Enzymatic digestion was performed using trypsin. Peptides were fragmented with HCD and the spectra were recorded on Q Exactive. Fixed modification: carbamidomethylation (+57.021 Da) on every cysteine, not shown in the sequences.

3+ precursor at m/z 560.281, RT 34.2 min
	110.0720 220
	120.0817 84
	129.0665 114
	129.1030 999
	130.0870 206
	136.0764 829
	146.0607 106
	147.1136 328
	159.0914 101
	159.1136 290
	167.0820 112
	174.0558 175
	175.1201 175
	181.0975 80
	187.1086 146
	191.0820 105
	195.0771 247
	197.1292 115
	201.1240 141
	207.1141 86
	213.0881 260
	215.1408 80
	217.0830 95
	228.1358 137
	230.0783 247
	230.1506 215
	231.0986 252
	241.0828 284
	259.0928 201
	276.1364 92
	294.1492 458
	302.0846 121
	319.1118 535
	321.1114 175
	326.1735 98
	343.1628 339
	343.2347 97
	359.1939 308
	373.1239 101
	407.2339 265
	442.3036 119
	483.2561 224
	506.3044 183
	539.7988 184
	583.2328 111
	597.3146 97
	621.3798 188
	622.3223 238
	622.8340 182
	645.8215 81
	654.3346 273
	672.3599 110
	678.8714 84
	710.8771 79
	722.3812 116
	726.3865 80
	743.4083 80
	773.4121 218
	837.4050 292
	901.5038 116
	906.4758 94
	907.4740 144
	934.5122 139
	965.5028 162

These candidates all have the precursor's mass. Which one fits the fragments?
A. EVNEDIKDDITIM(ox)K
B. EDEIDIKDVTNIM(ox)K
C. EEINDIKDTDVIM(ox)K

EEINDIKDTDVIM(ox)K, labeled C. Counting the matched b and y ions gives 4 for A, 4 for B and 13 for C.

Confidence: near certain
Ions assigned: y1 at 147.11, y2 at 294.15, y3 at 407.23, y4 at 506.30, y6 at 722.38, y7 at 837.41, y8 at 965.50, y8++ at 483.26, y9++ at 539.80, y10++ at 597.31, y11++ at 654.33, y12++ at 710.88, b2 at 259.09, y1-H2O at 129.10, y1-NH3 at 130.09, y2-CH4SO at 230.15, y3-CH4SO at 343.23, y4-CH4SO at 442.30, y7-CH4SO at 773.41, y8-CH4SO at 901.50, y11-NH3++ at 645.82, b2-H2O at 241.08, a2 at 231.10, int IND at 343.16